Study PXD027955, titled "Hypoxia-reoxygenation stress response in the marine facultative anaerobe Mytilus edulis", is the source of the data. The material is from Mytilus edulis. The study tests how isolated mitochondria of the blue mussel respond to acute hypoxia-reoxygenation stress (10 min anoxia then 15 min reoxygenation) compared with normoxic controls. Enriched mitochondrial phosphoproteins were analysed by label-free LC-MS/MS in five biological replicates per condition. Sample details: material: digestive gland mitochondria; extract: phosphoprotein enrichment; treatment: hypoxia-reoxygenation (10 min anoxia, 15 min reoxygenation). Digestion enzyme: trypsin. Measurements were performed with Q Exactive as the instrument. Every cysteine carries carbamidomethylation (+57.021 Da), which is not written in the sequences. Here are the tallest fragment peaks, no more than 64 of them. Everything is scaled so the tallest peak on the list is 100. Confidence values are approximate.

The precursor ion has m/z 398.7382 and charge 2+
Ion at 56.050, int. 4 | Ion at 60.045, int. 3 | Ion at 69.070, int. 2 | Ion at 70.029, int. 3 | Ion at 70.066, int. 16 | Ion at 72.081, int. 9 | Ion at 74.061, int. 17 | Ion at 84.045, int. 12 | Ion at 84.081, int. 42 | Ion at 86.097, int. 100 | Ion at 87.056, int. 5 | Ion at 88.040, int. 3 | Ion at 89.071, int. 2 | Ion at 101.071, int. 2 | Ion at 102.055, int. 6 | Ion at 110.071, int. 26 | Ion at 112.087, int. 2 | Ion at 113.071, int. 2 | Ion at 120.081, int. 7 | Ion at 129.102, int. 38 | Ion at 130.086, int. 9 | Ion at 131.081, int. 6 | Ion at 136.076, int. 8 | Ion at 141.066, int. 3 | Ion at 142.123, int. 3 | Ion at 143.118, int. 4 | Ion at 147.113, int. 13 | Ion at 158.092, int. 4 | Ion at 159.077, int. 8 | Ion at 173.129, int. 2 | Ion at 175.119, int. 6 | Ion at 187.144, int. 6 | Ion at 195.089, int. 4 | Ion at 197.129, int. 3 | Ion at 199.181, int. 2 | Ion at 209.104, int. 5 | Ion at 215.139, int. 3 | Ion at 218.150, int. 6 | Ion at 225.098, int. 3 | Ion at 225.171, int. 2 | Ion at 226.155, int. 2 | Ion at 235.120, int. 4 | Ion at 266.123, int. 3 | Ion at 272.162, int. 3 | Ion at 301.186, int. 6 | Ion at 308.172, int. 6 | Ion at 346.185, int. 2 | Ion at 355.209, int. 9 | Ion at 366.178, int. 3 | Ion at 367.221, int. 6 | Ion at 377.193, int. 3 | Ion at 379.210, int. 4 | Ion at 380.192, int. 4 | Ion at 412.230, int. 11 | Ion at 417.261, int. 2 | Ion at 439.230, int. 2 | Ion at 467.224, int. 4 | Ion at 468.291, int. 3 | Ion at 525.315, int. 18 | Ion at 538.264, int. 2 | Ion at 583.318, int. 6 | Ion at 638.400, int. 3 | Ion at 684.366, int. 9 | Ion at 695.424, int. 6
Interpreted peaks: 147.113 y1, 218.150 y2, 355.209 y3, 412.230 y4, 525.315 y5, 638.400 y6, 695.424 y7, 159.077 b2, 272.162 b3, 129.102 y1-H2O, 130.086 y1-NH3, 141.066 b2-H2O, 74.061 a1, 131.081 a2, 195.089 int. GH, 209.104 int. HA, 266.123 int. GHA, 308.172 int. LGH, 379.210 int. LGHA, 84.081 Imm-K-NH3, 86.097 Imm-L/I, 110.071 Imm-H
Interpretation: TGILGHAK (almost certain, 99%)
Modifications: none
Calculated mass: 795.4603 Da
Error: +2.0 ppm
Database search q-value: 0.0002
From protein: Thioredoxin domain-containing protein 9 (MEDL_69163, A0A8S3VSU9)
Measured neutral mass: 795.462 Da